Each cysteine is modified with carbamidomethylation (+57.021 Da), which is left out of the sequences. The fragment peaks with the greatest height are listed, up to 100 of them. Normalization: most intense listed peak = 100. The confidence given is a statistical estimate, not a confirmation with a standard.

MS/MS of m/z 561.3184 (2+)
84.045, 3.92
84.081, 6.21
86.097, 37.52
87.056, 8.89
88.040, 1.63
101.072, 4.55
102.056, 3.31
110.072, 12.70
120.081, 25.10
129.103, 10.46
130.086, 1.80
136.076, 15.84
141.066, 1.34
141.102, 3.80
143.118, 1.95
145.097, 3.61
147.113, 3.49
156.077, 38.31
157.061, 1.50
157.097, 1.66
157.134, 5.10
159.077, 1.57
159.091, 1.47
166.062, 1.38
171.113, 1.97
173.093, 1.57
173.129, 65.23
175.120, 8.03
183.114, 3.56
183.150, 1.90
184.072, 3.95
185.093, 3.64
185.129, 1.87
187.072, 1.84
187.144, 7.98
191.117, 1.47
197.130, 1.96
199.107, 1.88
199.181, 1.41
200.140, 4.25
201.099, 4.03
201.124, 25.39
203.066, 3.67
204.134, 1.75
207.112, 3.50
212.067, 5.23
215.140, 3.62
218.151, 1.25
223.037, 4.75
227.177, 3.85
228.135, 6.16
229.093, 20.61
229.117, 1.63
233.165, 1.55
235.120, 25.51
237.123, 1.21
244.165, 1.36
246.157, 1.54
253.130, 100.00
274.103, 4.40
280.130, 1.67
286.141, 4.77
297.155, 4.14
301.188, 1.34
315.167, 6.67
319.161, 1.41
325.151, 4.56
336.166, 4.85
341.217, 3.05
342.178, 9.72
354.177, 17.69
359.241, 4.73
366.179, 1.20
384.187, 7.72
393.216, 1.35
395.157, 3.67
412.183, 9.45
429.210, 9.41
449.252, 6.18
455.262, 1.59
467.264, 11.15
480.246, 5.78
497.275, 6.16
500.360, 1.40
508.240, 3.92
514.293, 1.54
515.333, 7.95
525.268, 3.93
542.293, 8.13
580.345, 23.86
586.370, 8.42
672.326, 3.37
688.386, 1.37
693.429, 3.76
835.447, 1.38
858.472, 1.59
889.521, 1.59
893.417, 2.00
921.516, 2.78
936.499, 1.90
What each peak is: 156.08 -> y1; 253.13 -> y2; 354.18 -> y3; 467.26 -> y4; 580.35 -> y5; 693.43 -> y6; 921.52 -> y8; 201.12 -> b2; 315.17 -> b3; 429.21 -> b4; 542.29 -> b5; 235.12 -> y2-18; 336.17 -> y3-18; 449.25 -> y4-18; 183.11 -> b2-18; 297.16 -> b3-18; 412.18 -> b4-17; 525.27 -> b5-17; 173.13 -> a2; 171.11 -> TP-28 internal; 187.14 -> LT-28 internal; 197.13 -> LT-18 internal; 199.11 -> TP internal; 199.18 -> II-28 internal; 200.14 -> LN-28 internal; 201.10 -> NN-28 internal; 215.14 -> LT internal; 227.18 -> II internal; 228.14 -> LN internal; 229.09 -> NN internal; 341.22 -> NII internal; 342.18 -> LNN internal; 455.26 -> LNNI internal; 86.10 -> imm. L/I; 87.06 -> imm. N; 110.07 -> imm. H
Assignment: SLNNIILTPH
Conf.: near certain
Formula: C50H84N14O15
Calculated monoisotopic mass: 1120.6241 Da
Precursor error: -1.6 ppm
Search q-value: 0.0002
From protein: 2-oxoglutarate reductase (BJF96_g5875, A0A2J8F126)
Organism: Verticillium dahliae
Observed mass: 1120.622 Da
Specificity: one end was not made by the enzyme
Order not shown by the fragments: S1-L2

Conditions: Sample source (organism): Verticillium dahliae JR2. Conditions of this sample: strain: JR2; material: mycelium; medium: simulated xylem medium; time: 2 days; extract: GFP pull-down eluate. Digestion was done with trypsin. MS/MS acquired on Q Exactive HF. These are deconvoluted peaks, so an ion of higher charge, the precursor included, can appear at its 1+ m/z.